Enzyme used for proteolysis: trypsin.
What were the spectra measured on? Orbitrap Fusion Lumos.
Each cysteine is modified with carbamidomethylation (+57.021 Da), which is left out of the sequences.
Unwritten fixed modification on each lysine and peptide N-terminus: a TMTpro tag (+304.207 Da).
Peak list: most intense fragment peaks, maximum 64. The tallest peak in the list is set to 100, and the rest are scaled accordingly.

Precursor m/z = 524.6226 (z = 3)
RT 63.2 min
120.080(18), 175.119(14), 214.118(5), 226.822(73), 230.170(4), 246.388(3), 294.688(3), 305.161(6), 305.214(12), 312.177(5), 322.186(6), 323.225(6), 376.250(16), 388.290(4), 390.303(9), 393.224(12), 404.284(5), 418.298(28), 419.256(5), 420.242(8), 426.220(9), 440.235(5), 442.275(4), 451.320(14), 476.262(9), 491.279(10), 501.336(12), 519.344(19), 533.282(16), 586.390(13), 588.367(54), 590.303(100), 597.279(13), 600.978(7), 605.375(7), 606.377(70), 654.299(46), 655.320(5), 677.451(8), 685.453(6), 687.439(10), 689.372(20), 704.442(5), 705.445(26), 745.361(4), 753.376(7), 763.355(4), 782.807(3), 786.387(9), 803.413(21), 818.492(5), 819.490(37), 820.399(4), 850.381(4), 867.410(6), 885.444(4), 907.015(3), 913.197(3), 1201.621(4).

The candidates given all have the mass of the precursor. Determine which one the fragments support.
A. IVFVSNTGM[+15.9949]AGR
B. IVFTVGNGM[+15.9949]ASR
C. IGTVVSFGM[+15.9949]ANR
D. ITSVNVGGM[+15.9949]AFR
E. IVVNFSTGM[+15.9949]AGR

The answer is D. Counting the matched b and y ions gives 2 for A, 2 for B, 2 for C, 12 for D and 2 for E.

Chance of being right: 99%
Fragment assignments: 590.30: y6-64, 606.38: b3, 588.37: b3-18, 654.30: y6, 819.49: b5, 418.30: b1, 705.45: b4, 803.41: y8-64, 689.37: y7-64, 519.34: b2, 120.08: F immonium, 533.28: y5-64, 175.12: y1, 597.28: y5, 305.21: tag ion, 393.22: y3, 501.34: b2-18, 687.44: b4-18, 390.30: a1, 476.26: y4-64, 677.45: a4, 753.38: y7, 867.41: y8, 322.19: y2, 305.16: y2-17, 214.12: VN internal, 850.38: y8-17